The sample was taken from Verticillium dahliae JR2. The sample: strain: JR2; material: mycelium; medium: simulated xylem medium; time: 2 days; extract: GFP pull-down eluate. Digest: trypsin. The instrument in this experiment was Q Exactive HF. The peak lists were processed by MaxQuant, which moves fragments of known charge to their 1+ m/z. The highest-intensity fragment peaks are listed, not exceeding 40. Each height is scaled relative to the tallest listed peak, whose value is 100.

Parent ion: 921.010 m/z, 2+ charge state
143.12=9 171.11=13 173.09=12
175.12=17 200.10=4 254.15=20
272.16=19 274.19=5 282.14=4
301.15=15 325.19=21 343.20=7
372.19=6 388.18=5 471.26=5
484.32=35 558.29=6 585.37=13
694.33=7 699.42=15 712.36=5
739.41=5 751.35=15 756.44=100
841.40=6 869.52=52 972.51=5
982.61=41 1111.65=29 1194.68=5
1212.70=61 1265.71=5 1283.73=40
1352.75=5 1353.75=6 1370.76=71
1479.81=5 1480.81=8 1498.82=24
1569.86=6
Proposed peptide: AVTAQSATELIGNTPLVR
Confidence in the match: 99%
Molecular formula: C79H137N23O27
Calculated monoisotopic mass: 1840.0054 Da
Matched intensity: 95%
Bond coverage: 15 of 17
Protein match: Cystathionine beta-synthase (BJF96_g3235, A0A444RSI8)
Peptide ends: one end was not made by the enzyme
Stretches of unproven order: A1-V2, P15-L16
Peak labels: 143.12 a_2; 171.11 b_2; 173.09 internal TA; 175.12 y_1; 200.10 internal AQ; 254.15 b_3-H2O; 272.16 b_3; 274.19 y_2; 301.15 internal TAQ; 325.19 b_4-H2O; 343.20 b_4; 388.18 internal TAQS; 471.26 b_5; 484.32 y_4; 558.29 b_6; 585.37 y_5; 699.42 y_6; 712.36 b_8-H2O; 739.41 y_7-NH3; 756.44 y_7; 841.40 b_9-H2O; 869.52 y_8; 972.51 b_10; 982.61 y_9; 1111.65 y_10; 1194.68 y_11-H2O; 1212.70 y_11; 1265.71 y_12-H2O; 1283.73 y_12; 1352.75 y_13-H2O; 1353.75 y_13-NH3; 1370.76 y_13; 1480.81 y_14-H2O; 1498.82 y_14; 1569.86 y_15